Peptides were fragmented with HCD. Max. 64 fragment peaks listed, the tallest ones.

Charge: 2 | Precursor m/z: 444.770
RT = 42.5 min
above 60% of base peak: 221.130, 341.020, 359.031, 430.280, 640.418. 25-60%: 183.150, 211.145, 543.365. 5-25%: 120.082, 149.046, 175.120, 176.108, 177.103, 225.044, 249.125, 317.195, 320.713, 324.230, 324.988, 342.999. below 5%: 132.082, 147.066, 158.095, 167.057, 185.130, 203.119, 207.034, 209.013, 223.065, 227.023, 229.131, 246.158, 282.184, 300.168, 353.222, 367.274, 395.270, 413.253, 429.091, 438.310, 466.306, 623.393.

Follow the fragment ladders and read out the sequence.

At charge 2+, a precursor m/z of 444.770 gives a neutral mass of 887.525 Da.

y ladder, starting at 19.018 for water plus a proton, read from the C-terminus:
y1 175.120: +156.102 = R
y2 246.158: +71.038 = A
y3 317.195: +71.037 = A
y4 430.280: +113.085 = L/I
y5 543.365: +113.085 = L/I
y6 640.418: +97.053 = P
The gap from the last y ion to the whole peptide (MH+) is 248.11, which corresponds to a mass that would fit F + T

From these steps alone: <gap 248.11>PLLAAR. L is written for L/I.

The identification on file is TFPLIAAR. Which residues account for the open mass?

Gap 248.11 -> TF (248.116)
Total: 887.523 Da calculated, 887.525 Da from the precursor.

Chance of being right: 99%
Assigned peaks:
  640.418 y6
  221.130 a2
  430.280 y4
  183.150 internal PL-28
  543.365 y5
  211.145 internal PL
  317.195 y3
  320.713 y6^2
  175.120 y1
  120.082 immonium F
  249.125 b2
  324.230 internal PLI
  158.095 y1-17
  623.393 y6-17
  413.253 y4-17
  395.270 internal PLIA
  246.158 y2
  229.131 y2-17
  300.168 y3-17
  466.306 internal PLIAA
  185.130 internal IA